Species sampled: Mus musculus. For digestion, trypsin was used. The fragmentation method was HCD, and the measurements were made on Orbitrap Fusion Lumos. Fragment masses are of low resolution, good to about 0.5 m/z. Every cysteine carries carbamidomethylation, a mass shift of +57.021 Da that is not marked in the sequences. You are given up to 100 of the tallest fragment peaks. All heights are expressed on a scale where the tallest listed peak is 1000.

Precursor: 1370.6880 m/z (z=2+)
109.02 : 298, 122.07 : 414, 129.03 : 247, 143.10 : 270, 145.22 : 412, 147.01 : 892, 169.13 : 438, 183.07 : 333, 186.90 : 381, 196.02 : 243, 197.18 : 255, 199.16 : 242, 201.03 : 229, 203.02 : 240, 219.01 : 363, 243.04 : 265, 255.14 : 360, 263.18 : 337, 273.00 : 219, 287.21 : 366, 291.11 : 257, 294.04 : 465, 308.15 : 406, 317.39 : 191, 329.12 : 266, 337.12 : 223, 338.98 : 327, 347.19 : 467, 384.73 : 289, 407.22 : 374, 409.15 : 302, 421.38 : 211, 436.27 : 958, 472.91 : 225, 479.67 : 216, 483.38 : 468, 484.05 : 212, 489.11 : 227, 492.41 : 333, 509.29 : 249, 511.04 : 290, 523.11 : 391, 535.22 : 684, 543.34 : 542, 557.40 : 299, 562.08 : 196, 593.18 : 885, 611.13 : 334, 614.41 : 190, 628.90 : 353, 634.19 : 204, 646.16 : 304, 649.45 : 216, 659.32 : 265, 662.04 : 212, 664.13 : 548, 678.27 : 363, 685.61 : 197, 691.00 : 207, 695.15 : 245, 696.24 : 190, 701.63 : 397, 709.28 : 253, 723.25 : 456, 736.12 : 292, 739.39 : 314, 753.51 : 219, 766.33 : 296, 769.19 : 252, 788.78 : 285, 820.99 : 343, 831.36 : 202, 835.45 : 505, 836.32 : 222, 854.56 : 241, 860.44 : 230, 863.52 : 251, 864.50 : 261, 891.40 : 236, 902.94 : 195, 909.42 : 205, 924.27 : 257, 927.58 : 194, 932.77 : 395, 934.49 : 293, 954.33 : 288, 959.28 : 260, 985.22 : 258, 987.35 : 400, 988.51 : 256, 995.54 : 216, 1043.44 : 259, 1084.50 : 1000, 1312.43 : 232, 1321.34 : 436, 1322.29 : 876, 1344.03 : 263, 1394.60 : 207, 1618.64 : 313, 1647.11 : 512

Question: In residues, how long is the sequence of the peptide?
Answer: 27 residues in total.

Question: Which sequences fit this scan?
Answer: VPPLQSSGPACPTPAPVPPPEAPSSFR (confident, 99%)

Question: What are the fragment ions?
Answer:
* 169.13 = a2
* 294.04 = b3
* 407.22 = b4
* 409.15 = y3
* 535.22 = b5
* 593.18 = y5
* 664.13 = y6
* 709.28 = b7
* 766.33 = b8
* 934.49 = b10
* 987.35 = y9
* 988.51 = y9 13C
* 1084.50 = y10
* 1321.34 = y26++